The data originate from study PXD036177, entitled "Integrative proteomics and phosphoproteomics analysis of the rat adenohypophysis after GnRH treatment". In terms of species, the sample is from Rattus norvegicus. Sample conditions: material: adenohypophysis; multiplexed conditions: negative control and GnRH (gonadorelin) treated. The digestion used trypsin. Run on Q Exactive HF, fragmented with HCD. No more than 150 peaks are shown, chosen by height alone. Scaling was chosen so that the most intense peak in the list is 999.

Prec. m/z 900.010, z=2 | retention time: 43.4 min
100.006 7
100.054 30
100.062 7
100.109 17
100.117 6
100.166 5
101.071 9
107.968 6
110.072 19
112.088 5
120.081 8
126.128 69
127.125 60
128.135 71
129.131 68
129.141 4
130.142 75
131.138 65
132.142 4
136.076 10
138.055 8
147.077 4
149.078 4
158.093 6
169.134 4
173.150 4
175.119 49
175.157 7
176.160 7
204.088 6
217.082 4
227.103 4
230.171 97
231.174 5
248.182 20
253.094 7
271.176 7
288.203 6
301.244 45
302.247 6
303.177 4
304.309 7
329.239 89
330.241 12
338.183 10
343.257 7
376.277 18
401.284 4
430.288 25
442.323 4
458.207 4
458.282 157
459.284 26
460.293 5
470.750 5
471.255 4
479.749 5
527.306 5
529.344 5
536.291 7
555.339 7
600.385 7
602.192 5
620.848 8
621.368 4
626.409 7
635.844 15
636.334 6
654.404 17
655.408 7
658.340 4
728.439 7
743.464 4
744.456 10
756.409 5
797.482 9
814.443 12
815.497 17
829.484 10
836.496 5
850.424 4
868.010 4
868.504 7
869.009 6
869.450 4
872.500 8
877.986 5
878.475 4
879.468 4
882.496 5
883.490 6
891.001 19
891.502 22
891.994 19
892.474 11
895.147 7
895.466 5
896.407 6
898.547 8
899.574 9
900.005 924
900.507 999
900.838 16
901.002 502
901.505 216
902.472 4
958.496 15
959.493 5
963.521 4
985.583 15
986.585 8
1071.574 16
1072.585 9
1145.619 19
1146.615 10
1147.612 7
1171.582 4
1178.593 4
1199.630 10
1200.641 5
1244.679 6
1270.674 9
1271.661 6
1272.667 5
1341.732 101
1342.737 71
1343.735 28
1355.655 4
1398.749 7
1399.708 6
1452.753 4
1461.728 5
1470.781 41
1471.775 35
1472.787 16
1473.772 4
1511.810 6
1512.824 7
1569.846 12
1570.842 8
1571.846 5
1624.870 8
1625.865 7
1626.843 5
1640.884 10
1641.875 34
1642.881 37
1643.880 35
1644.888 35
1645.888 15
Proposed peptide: (tmt)-VEPVC(cam)SGLQAQILR (99%)
Modified residues: a TMT 6/10/11-plex tag on the N-terminus and carbamidomethylation on C5
Chemical formula: C75[13C]4H136N21[15N]O23S
Calculated monoisotopic mass: 1797.9974 Da
Matched intensity: 84%
Backbone bonds with an ion: 12 of 13
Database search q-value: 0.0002
Neutral mass: 1798.005 Da
Peak labels: 101.07 imm Q | 112.09 imm R-NH3 | 126.13 reporter ion | 127.13 reporter ion | 128.14 reporter ion | 129.13 reporter ion | 129.14 reporter ion | 130.14 reporter ion | 131.14 reporter ion | 132.14 reporter ion M+1 | 158.09 y1-NH3 | 175.12 y1 | 227.10 EP internal | 230.17 tag ion | 231.17 tag ion M+1 | 271.18 y2-NH3 | 288.20 y2 | 301.24 a1 | 302.25 a1 M+1 | 329.24 b1 | 330.24 b1 M+1 | 401.28 y3 | 430.29 a2 | 458.28 b2 | 459.28 b2 M+1 | 529.34 y4 | 555.34 b3 | 600.39 y5 | 626.41 a4 | 654.40 b4 | 655.41 b4 M+1 | 728.44 y6 | 814.44 b5 | 891.00 prec-H2O^2+ | 891.50 prec-H2O^2+ M+1 | 900.01 prec^2+ | 900.51 prec^2+ M+1 | 901.00 prec^2+ M+2 | 901.51 prec^2+ M+3 | 958.50 b7 | 959.49 b7 M+1 | 985.58 y9 | 986.59 y9 M+1 | 1071.57 b8 | 1072.59 b8 M+1 | 1145.62 y10 | 1146.62 y10 M+1 | 1147.61 y10 M+2 | 1199.63 b9 | 1200.64 b9 M+1 | 1244.68 y11 | 1270.67 b10 | 1341.73 y12 | 1342.74 y12 M+1 | 1343.74 y12 M+2 | 1452.75 y13-H2O | 1470.78 y13 | 1471.78 y13 M+1 | 1472.79 y13 M+2 | 1511.81 b12 | 1512.82 b12 M+1